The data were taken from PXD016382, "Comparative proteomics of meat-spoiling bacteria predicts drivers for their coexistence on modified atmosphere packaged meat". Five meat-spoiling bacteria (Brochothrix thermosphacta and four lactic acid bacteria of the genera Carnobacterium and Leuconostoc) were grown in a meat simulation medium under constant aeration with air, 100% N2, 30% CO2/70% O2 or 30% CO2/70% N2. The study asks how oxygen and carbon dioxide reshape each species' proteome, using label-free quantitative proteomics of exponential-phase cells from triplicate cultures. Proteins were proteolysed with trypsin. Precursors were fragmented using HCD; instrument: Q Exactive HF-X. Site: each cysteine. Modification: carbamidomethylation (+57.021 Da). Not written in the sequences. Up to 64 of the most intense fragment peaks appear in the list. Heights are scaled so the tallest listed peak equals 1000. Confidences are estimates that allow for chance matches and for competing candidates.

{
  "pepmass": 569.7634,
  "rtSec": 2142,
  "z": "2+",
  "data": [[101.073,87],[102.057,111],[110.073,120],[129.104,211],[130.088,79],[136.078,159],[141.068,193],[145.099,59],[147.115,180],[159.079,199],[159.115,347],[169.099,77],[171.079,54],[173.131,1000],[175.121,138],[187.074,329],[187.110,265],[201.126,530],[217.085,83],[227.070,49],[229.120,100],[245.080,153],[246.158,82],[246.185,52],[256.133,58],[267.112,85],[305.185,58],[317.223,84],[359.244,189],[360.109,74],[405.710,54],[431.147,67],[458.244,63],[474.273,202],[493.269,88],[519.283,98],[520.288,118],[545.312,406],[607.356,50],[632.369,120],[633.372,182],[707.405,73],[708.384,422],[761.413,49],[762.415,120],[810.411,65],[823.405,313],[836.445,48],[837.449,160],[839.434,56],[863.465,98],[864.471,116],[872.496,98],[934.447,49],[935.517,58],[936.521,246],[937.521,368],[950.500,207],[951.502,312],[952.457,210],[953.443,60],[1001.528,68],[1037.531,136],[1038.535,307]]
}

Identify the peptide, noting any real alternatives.
ADEDYADIAR
Estimated confidence: 0.99

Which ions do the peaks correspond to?
y6 708.38 | y5 545.31 | b2 187.07 | y7 823.41 | y8 952.46 | y4 474.27 | a2 159.08 | y3 359.24 | Y immonium 136.08 | y1 175.12 | E immonium 102.06 | y2 246.16 | int DED 360.11 | b4 431.15 | y8-H2O 934.45
Further peaks fit a co-eluting peptide: VSSTELSDAVK, 2+, precursor 568.30. Ions: y1 147.12 | b2 187.11 | y2 246.19 | y3 317.22 | y5 519.28 | y6 632.37 | y7 761.41